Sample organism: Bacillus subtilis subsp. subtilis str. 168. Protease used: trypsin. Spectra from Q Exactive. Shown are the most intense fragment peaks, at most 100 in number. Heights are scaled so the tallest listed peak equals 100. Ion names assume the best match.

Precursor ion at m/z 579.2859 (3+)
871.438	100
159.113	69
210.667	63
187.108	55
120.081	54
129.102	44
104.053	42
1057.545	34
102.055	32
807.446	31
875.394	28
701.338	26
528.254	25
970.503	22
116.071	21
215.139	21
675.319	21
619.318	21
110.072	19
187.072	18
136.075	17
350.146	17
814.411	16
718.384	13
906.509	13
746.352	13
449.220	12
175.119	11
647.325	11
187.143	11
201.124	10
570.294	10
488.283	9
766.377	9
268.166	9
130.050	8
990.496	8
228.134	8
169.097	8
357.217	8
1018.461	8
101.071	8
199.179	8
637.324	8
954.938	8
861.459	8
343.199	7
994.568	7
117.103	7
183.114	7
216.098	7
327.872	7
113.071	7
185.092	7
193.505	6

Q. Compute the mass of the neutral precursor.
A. Using (m/z − 1.00728) × 3, the mass is 1734.836 Da.

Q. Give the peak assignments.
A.
101.071  imm(Q)
102.055  imm(E)
104.053  imm(M)
120.081  imm(F)
129.102  y1-H2O
357.217  y3-NH3
488.283  y4
528.254  b4
619.318  y5
647.325  a5
675.319  b5
718.384  y6
746.352  b6
861.459  y7
875.394  b7
990.496  y8
1018.461  b8

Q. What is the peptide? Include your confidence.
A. RQENFAEE[Methyl]VMNQVK - good

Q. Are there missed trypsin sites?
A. The chain stayed uncut after R1, which makes 1.

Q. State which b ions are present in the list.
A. b4, b5, b6, b7 and b8.